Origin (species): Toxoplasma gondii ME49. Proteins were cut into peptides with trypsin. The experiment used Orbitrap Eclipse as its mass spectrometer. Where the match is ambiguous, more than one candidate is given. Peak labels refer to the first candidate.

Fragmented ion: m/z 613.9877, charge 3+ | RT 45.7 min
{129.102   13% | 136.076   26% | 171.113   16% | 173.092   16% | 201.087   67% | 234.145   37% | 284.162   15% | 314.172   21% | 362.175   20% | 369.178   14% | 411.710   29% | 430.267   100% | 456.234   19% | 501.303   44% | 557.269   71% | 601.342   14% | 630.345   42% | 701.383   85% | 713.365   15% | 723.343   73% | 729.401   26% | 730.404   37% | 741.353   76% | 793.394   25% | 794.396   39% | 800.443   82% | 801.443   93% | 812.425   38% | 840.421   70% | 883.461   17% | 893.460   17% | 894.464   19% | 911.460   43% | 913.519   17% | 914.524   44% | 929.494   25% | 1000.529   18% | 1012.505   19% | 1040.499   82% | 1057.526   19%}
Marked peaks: y4+ (430.27), y7+ (701.38), b10+ (1040.50), b7+ (741.35), b7-H2O+ (723.34), b5+ (557.27), b8+ (840.42), y5+ (501.30), b9+ (911.46), y6+ (630.35), a8+ (812.43), y2+ (234.15), b8-H2O++ (411.71), y9+ (929.49), b7-H2O++ (362.18), a10+ (1012.51), b9++ (456.23), y10+ (1000.53), a9+ (883.46), int. VA (171.11), int. PSV (284.16), int. EAAP (369.18), y1-H2O+ (129.10)
Interpretation: REEAAPSVAEVAEAPVSK
Conf.: 99%
Alternatives: nothing close
Monoisotopic mass: 1838.9374 Da | Precursor error: +2.1 ppm | Precursor neutral mass: 1838.941 Da | Order not fixed by the main ion series: R1-A5, P6-S7, P15-V16, S17-K18
Probably mixed in: EALLAQNAQLR, 2+, precursor 613.85. Ions: b2+ (201.09), b3+ (314.17), y5+ (601.34), y6+ (729.40), y7+ (800.44), y8+ (913.52)